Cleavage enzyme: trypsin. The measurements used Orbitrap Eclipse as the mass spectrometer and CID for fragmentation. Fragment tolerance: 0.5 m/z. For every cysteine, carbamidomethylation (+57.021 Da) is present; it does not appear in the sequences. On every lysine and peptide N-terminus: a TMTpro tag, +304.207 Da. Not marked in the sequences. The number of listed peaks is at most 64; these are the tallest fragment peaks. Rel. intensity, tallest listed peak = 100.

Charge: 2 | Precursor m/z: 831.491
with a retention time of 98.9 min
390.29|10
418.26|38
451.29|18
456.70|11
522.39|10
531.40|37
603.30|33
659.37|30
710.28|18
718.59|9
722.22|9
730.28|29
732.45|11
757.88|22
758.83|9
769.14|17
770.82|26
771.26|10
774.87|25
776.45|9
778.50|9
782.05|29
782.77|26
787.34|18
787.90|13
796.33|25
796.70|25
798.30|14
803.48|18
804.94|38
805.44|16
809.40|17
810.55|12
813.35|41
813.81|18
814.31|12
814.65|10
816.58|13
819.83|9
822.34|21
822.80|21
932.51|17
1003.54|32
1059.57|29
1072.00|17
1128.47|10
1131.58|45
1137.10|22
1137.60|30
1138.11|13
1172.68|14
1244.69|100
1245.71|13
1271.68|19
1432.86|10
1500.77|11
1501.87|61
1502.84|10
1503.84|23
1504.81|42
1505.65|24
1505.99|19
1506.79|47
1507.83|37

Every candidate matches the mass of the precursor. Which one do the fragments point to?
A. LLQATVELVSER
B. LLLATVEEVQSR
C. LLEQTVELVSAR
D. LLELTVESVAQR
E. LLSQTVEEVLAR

LLQATVELVSER, choice A.

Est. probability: 99%
Peak identities: 390.29 a1 | 418.26 b1 | 531.40 b2 | 603.30 y5 | 659.37 b3 | 732.45 y6 | 803.48 a5 | 822.34 parent-H2O(2+) | 932.51 y8 | 1003.54 y9 | 1059.57 b7 | 1131.58 y10 | 1172.68 b8 | 1244.69 y11 | 1245.71 y11 isotope | 1271.68 b9